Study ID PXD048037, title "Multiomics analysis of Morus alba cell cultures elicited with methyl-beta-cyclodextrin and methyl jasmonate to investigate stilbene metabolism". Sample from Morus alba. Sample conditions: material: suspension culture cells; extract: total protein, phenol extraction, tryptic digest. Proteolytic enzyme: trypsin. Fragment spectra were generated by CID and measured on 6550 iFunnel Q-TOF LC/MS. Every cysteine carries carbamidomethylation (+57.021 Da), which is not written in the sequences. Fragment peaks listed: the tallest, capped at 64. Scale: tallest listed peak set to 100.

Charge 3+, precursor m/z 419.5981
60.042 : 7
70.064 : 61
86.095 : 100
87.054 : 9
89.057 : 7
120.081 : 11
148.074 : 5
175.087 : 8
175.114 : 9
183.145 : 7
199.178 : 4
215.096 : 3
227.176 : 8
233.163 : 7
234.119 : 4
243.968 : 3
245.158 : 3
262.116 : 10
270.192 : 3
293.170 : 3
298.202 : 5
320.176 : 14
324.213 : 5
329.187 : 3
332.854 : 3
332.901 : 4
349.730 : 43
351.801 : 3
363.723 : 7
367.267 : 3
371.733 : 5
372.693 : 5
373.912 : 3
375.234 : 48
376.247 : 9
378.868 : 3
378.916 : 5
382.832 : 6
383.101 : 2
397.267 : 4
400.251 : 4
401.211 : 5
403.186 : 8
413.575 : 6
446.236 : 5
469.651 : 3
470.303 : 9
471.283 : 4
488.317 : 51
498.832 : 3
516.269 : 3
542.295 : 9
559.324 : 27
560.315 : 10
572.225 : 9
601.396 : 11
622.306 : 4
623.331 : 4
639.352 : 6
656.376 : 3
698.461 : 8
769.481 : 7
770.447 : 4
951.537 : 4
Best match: ILGM(+15.99)KPLLSIR [0.40]; else NFLLAPLLSLR [0.20]; else something else [0.40]
Neutral mass: 1255.772 Da
Assignments, assuming the first:
* 70.064 = P immonium
* 86.095 = L/I immonium
* 199.178 = a2
* 227.176 = b2
* 270.192 = y2-H2O
* 320.176 = b6-NH3++
* 349.730 = y6++
* 375.234 = y3
* 470.303 = y4-H2O
* 488.317 = y4
* 542.295 = b5-NH3
* 559.324 = b5
* 601.396 = y5
* 639.352 = b6-NH3
* 656.376 = b6
* 698.461 = y6